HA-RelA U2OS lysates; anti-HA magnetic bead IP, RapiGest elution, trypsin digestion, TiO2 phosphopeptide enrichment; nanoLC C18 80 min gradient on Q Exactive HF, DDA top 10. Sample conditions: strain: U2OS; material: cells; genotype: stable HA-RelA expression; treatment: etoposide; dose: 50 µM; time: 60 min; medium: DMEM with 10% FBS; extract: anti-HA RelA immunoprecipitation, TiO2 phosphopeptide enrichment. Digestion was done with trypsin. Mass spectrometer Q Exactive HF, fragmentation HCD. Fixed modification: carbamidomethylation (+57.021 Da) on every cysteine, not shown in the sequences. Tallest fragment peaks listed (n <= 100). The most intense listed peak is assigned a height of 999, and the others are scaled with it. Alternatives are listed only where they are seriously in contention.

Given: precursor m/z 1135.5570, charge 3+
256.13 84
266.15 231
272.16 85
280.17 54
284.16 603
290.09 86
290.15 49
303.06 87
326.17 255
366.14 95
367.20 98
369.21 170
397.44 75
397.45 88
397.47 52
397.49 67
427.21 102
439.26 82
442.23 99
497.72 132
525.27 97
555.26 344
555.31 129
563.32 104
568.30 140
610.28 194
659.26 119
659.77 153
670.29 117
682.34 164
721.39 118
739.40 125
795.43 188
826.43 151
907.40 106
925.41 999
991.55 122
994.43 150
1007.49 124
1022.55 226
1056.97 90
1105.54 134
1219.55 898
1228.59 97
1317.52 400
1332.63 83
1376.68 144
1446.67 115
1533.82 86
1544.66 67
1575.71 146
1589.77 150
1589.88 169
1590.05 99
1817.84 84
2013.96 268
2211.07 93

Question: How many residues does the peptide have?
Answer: Residue count: 32.

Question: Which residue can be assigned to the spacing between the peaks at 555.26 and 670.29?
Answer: They sit 115.03 apart, and that matches aspartate (D) (residue mass 115.03).

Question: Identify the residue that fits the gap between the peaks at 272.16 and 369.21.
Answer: The match is proline (P): gap 97.05, residue mass 97.05.

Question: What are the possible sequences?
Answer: SALPVSPSISSAPVPVEIENLPQS(+79.97)PGTDQHDR [0.99]

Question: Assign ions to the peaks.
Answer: 256.13 [int(SAP)], 266.15 [int(PVS-H2O)], 272.16 [b3], 284.16 [int(PVS)], 290.15 [y2], 326.17 [int(PVE)], 369.21 [b4], 427.21 [y3], 439.26 [int(PVEI)], 497.72 [y9-H3PO4^2], 555.26 [y4], 555.31 [b6], 568.30 [int(PVEIE)], 610.28 [y11-H3PO4^2], 659.26 [y11^2], 659.77 [y11^2 M+1], 670.29 [y5], 682.34 [int(PVEIEN)], 721.39 [b8-H2O], 739.40 [b8], 907.40 [y8-H2O], 925.41 [y8], 994.43 [y9-H3PO4], 1007.49 [y18-H3PO4^2], 1105.54 [y20-H3PO4^2], 1219.55 [y11-H3PO4], 1317.52 [y11], 1332.63 [y12-H3PO4], 1376.68 [y26-H3PO4^2], 1446.67 [y13-H3PO4], 1544.66 [y13], 1575.71 [y14-H3PO4], 1817.84 [y16-H3PO4], 2013.96 [y18-H3PO4]

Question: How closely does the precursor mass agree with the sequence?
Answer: Theoretical m/z 1135.5505; mass error +5.7 ppm.

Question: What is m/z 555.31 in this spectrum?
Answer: Peak at m/z 555.31, assigned b6: the first 6 residues (SALPVS), charge 1+.

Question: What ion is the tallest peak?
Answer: Ion: y8. m/z: 925.41. Corresponds to the last 8 residues (PGTDQHDR), charge 1+.